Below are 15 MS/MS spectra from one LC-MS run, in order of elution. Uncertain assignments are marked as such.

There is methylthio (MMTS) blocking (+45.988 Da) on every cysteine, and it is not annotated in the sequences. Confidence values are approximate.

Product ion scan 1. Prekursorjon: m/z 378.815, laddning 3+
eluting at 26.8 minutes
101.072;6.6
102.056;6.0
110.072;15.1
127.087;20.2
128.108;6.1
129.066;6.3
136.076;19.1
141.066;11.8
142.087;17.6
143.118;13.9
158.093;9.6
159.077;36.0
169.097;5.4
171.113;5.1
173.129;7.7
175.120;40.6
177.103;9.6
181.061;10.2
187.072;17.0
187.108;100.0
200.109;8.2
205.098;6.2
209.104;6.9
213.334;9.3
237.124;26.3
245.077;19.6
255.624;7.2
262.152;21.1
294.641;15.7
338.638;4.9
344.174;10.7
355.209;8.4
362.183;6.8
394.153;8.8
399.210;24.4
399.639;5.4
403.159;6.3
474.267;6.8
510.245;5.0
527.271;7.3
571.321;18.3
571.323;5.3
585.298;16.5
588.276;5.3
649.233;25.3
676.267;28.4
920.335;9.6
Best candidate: DVDECQHSR - 0.99
Mods: only the fixed ones | Bonds covered: 7 of 8 | Order not shown by the fragments: D1-V2
Peak labels:
| m/z | ion |
|---|---|
| 101.072 | imm. Q |
| 102.056 | imm. E |
| 110.072 | imm. H |
| 158.093 | y1-NH3 |
| 175.120 | y1 |
| 187.108 | a2 |
| 200.109 | y3++ |
| 245.077 | int(DE) |
| 255.624 | y4-NH3++ |
| 262.152 | y2 |
| 338.638 | y5++ |
| 394.153 | y6-H2O++ |
| 399.210 | y3 |
| 403.159 | y6++ |
| 510.245 | y4-NH3 |
| 527.271 | y4 |
| 676.267 | y5 |
| 920.335 | y7 |

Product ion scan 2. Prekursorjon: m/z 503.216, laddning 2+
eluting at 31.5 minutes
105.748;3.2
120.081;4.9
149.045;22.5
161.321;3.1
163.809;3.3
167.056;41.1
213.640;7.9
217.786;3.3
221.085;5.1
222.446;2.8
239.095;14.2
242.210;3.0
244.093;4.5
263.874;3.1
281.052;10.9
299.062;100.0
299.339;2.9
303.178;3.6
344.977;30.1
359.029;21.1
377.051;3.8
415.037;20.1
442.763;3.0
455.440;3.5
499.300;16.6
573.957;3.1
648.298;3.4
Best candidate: ENNCPVGAR - 0.90
Mods: only the fixed ones | Bonds covered: 4 of 8 | Order not shown by the fragments: E1-N2, P5-V6, G7-R9
Peak labels:
| m/z | ion |
|---|---|
| 244.093 | b2 |
| 303.178 | y3 |
| 499.300 | y5 |
| 648.298 | y6 |

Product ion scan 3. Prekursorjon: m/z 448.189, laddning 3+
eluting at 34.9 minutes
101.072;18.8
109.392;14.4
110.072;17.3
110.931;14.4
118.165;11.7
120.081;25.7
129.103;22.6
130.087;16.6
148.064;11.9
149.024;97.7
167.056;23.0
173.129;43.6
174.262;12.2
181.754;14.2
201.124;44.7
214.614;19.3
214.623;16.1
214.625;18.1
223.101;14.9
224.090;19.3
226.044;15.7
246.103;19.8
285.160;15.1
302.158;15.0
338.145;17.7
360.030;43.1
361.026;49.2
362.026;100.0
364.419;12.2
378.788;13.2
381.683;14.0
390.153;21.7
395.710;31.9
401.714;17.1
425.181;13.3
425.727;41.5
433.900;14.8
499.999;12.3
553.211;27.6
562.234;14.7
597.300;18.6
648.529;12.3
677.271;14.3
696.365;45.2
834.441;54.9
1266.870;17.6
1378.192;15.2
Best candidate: DHHTADLCQEK - 0.90
Mods: only the fixed ones | Bonds covered: 5 of 10 | Order not shown by the fragments: D1-H3, C8-K11
Peak labels:
| m/z | ion |
|---|---|
| 101.072 | imm. Q |
| 110.072 | imm. H |
| 129.103 | y1-H2O |
| 130.087 | y1-NH3 |
| 246.103 | b4++ |
| 390.153 | b3 |
| 553.211 | y4 |
| 562.234 | b5 |
| 677.271 | b6 |

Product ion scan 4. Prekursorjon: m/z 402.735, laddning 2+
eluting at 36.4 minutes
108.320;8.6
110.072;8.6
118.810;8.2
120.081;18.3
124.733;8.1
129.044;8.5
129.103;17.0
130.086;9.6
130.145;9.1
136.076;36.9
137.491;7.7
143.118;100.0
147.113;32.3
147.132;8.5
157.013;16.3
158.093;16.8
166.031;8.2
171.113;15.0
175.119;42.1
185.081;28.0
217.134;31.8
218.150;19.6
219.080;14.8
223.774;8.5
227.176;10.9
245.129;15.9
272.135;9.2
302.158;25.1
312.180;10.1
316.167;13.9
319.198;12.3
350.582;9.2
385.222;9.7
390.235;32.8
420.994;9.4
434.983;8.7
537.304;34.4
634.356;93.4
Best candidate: GIPFATAK - 0.99
Mods: none | Bonds covered: 6 of 7 | Order not shown by the fragments: G1-I2
Peak labels:
| m/z | ion |
|---|---|
| 120.081 | imm. F |
| 129.103 | y1-H2O |
| 130.086 | y1-NH3 |
| 143.118 | a2 |
| 147.113 | y1 |
| 171.113 | b2 |
| 217.134 | int(PF-CO) |
| 218.150 | y2 |
| 245.129 | int(PF) |
| 316.167 | int(PFA) |
| 319.198 | y3 |
| 390.235 | y4 |
| 537.304 | y5 |
| 634.356 | y6 |

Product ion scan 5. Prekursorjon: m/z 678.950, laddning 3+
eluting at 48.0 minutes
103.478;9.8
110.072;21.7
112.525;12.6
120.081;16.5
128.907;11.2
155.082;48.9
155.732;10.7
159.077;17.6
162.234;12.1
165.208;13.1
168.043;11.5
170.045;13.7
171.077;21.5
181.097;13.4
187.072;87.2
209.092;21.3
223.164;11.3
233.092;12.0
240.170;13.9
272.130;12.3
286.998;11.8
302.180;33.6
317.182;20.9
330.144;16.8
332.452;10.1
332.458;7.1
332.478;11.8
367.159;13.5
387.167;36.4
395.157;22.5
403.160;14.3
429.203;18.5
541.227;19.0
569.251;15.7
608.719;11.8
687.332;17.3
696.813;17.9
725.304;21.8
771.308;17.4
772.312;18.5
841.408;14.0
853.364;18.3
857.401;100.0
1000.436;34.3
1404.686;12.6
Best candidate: [-17.0265]-QPGEVCGPTHFQCVSTNR - 0.90
Mods: cyclisation to pyroglutamate on the N-terminus | Bonds covered: 8 of 17 | Order not shown by the fragments: Q1-P2, G3-E4, G7-T9, C13-R18
Peak labels:
| m/z | ion |
|---|---|
| 110.072 | imm. H |
| 120.081 | imm. F |
| 181.097 | a2 |
| 209.092 | b2 |
| 367.159 | a4 |
| 395.157 | b4 |
| 569.251 | y9++ |
| 696.813 | y12++ |
| 725.304 | y6 |
| 771.308 | y13++ |
| 853.364 | y7 |
| 1000.436 | y8 |

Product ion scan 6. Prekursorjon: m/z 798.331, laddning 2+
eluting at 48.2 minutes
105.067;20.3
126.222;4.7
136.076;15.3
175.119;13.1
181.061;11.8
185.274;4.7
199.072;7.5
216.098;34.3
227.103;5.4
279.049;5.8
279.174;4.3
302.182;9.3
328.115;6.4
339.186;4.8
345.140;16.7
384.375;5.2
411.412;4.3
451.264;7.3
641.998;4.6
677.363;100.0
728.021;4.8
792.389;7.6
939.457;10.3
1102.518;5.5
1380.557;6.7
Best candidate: SQECYFDPELYR - 0.99
Mods: only the fixed ones | Bonds covered: 8 of 11 | Order not shown by the fragments: S1-Q2, P8-E9, L10-Y11
Peak labels:
| m/z | ion |
|---|---|
| 136.076 | imm. Y |
| 175.119 | y1 |
| 199.072 | b2-NH3 |
| 216.098 | b2 |
| 227.103 | int(PE) |
| 279.049 | int(EC) |
| 328.115 | b3-NH3 |
| 345.140 | b3 |
| 451.264 | y3 |
| 677.363 | y5 |
| 792.389 | y6 |
| 939.457 | y7 |
| 1102.518 | y8 |
| 1380.557 | y10 |

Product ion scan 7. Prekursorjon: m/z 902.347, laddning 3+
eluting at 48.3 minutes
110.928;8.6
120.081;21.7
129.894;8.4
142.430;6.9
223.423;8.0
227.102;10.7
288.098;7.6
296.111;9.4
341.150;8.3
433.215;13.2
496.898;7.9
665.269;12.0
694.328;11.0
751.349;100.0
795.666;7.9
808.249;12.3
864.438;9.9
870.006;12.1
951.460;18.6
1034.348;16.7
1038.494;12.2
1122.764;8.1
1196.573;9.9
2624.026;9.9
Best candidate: GGPEPPASSEMDDNSLSPEACYECK - 0.60
Peak labels:
| m/z | ion |
|---|---|
| 296.111 | y2 |
| 341.150 | b4 |
| 808.249 | y6 |
| 1034.348 | y8 |
Likely also present: GGGGSFGYSYGGGSGGGFSASSLGGGFGGGSR (3+, m/z 902.39): y5 433.215, y8 694.328, y9 751.349, y10 864.438, y11 951.460, y12 1038.494, y14 1196.573

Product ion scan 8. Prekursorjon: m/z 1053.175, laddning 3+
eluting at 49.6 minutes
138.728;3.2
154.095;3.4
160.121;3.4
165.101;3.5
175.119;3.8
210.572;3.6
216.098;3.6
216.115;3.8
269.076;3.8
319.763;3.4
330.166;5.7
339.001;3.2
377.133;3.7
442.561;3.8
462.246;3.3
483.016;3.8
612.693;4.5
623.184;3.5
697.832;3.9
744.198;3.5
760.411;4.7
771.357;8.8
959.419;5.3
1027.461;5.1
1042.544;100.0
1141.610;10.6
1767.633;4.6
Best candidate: IESSSSHVAEGQTLDLNCVVPGQAQVTWR - 0.90
Mods: only the fixed ones | Bonds covered: 9 of 28 | Order not shown by the fragments: I1-S3, S4-E10, G11-D15, L16-C18, P21-Q23, A24-V26, T27-W28
Peak labels:
| m/z | ion |
|---|---|
| 175.119 | y1 |
| 330.166 | b3 |
| 377.133 | int(LNC) |
| 462.246 | y3 |
| 760.411 | y6 |
| 771.357 | b15++ |
| 959.419 | b18++ |
| 1027.461 | b10 |
| 1042.544 | y9 |
| 1141.610 | y10 |

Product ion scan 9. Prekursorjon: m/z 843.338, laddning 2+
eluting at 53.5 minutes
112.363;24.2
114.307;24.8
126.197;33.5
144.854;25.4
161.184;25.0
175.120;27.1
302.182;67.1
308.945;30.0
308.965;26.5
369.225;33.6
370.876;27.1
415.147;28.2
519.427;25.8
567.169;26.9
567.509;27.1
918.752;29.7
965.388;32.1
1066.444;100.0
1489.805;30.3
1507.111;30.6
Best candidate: LCDELTGQCICPPR - 0.90
Mods: only the fixed ones | Bonds covered: 4 of 13 | Order not shown by the fragments: L1-L5, G7-C11
Peak labels:
| m/z | ion |
|---|---|
| 175.120 | y1 |
| 369.225 | y3 |
| 965.388 | y8 |
| 1066.444 | y9 |

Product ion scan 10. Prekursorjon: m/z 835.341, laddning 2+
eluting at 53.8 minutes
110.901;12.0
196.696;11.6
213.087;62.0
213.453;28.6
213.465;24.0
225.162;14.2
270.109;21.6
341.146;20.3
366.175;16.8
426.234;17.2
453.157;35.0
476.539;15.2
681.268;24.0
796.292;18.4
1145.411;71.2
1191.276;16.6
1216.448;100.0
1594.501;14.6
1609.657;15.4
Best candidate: AGPDLASCLDIDECR - 0.90
Mods: only the fixed ones | Bonds covered: 6 of 14 | Order not shown by the fragments: A1-D4, S7-L9, I11-D12, E13-R15
Peak labels:
| m/z | ion |
|---|---|
| 213.087 | int(PD) |
| 270.109 | int(GPD) |
| 341.146 | b4 |
| 453.157 | y3 |
| 681.268 | y5 |
| 796.292 | y6 |
| 1145.411 | y9 |
| 1216.448 | y10 |

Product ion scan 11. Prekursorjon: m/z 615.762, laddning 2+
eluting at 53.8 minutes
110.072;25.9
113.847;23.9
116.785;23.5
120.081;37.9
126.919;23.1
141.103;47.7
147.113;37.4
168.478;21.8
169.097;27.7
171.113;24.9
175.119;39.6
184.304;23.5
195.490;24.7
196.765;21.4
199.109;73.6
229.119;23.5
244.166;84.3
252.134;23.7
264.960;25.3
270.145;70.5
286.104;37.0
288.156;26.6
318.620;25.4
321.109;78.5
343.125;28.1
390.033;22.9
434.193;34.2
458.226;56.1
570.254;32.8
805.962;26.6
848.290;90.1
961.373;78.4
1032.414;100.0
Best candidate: TPALCEVFCR - 0.99
Mods: only the fixed ones | Bonds covered: 5 of 9 | Order not shown by the fragments: T1-P2, C5-E6, V7-C9
Peak labels:
| m/z | ion |
|---|---|
| 120.081 | imm. F |
| 141.103 | int(PA-CO) |
| 169.097 | int(PA) |
| 171.113 | a2 |
| 175.119 | y1 |
| 199.109 | b2 |
| 229.119 | int(EV) |
| 252.134 | b3-H2O |
| 270.145 | b3 |
| 570.254 | y4 |
| 848.290 | y6 |
| 961.373 | y7 |
| 1032.414 | y8 |

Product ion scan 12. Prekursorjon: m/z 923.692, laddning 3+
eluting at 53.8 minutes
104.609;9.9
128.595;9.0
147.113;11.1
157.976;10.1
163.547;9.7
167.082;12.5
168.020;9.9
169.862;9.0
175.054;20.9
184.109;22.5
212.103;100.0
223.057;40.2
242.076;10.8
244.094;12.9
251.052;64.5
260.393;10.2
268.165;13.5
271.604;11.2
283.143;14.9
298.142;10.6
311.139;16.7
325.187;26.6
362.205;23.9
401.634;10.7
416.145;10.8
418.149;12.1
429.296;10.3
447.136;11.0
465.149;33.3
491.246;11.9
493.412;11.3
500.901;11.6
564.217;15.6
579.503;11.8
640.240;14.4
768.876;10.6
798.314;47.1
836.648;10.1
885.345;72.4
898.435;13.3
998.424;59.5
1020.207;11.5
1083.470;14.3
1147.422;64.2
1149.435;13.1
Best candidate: TCVDVNECDLNPNICLSGTCENTK - 0.90
Mods: only the fixed ones | Bonds covered: 11 of 23 | Order not shown by the fragments: T1-C2, V3-D4, N6-I14, G18-T19, N22-T23
Peak labels:
| m/z | ion |
|---|---|
| 147.113 | y1 |
| 184.109 | int(NP-CO) |
| 212.103 | int(NP) |
| 223.057 | a2 |
| 244.094 | int(NE) |
| 251.052 | b2 |
| 325.187 | int(LNP) |
| 362.205 | y3 |
| 447.136 | b4-H2O |
| 465.149 | b4 |
| 491.246 | y4 |
| 564.217 | b5 |
| 640.240 | y5 |
| 798.314 | y7 |
| 885.345 | y8 |
| 998.424 | y9 |
| 1147.422 | y10 |

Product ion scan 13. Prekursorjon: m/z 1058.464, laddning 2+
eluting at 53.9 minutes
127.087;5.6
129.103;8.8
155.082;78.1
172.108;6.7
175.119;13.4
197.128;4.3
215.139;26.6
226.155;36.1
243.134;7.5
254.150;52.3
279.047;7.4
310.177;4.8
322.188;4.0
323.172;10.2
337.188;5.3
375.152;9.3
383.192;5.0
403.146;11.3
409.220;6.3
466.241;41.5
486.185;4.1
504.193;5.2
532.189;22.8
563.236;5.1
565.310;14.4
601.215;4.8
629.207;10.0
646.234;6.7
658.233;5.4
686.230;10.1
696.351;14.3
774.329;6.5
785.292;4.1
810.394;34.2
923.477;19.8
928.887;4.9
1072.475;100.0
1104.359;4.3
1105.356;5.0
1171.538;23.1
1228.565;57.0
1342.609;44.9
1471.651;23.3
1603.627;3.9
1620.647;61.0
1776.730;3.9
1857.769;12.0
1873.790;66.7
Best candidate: EIPGVCENGVCINMVGSFR - 0.99
Mods: only the fixed ones | Bonds covered: 16 of 18 | Order not shown by the fragments: E1-I2, G4-V5
Peak labels:
| m/z | ion |
|---|---|
| 127.087 | int(PG-CO) |
| 155.082 | int(PG) |
| 175.119 | y1 |
| 215.139 | a2 |
| 243.134 | b2 |
| 254.150 | int(PGV) |
| 279.047 | int(CE) |
| 322.188 | y2 |
| 403.146 | int(PGVC) |
| 409.220 | y3 |
| 466.241 | y4 |
| 532.189 | int(PGVCE) |
| 565.310 | y5 |
| 646.234 | int(PGVCEN) |
| 696.351 | y6 |
| 810.394 | y7 |
| 923.477 | y8 |
| 928.887 | y17-NH3++ |
| 1072.475 | y9 |
| 1171.538 | y10 |
| 1228.565 | y11 |
| 1342.609 | y12 |
| 1471.651 | y13 |
| 1603.627 | y14-NH3 |
| 1620.647 | y14 |
| 1776.730 | y16 |
| 1873.790 | y17 |

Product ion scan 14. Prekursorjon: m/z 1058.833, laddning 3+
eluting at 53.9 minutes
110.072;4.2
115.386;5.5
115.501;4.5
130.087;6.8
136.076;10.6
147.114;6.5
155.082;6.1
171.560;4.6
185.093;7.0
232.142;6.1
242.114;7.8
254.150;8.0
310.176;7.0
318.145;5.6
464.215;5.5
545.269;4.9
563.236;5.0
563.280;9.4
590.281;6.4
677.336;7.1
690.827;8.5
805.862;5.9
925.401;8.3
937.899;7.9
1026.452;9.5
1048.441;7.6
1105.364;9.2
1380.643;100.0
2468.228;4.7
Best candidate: YTAQVSPVCLASTNEALPSGLTCVTTGWGR - 0.60
Peak labels:
| m/z | ion |
|---|---|
| 136.076 | imm. Y |
| 185.093 | int(SP) |
| 232.142 | y2 |
| 242.114 | int(PSG) |
| 318.145 | b3-H2O |
| 464.215 | b4 |
| 545.269 | b5-H2O |
| 563.280 | b5 |
| 677.336 | y6 |
| 690.827 | y13++ |
| 925.401 | y8 |
| 1026.452 | y9 |
| 1380.643 | y13 |

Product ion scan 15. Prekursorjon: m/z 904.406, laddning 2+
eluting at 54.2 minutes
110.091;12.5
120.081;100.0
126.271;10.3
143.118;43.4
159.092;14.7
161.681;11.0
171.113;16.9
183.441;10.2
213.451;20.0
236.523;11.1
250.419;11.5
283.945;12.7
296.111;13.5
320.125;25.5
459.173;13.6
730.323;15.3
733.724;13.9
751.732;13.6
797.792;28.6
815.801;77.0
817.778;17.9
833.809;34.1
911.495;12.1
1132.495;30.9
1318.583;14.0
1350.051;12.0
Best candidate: GIFGDWSDSISALYCK - 0.90
Mods: only the fixed ones | Bonds covered: 6 of 15 | Order not shown by the fragments: G1-I2, F3-D5, S7-I10, S11-L13, C15-K16
Peak labels:
| m/z | ion |
|---|---|
| 120.081 | imm. F |
| 143.118 | a2 |
| 159.092 | imm. W |
| 171.113 | b2 |
| 296.111 | y2 |
| 320.125 | int(FGD) |
| 459.173 | y3 |
| 730.323 | y6 |
| 1132.495 | y10 |
| 1318.583 | y11 |

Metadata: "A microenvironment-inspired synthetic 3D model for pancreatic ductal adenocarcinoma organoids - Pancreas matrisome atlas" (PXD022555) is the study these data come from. organism=Mus musculus. The digestion used trypsin. Note that the instrument was Q Exactive HF-X.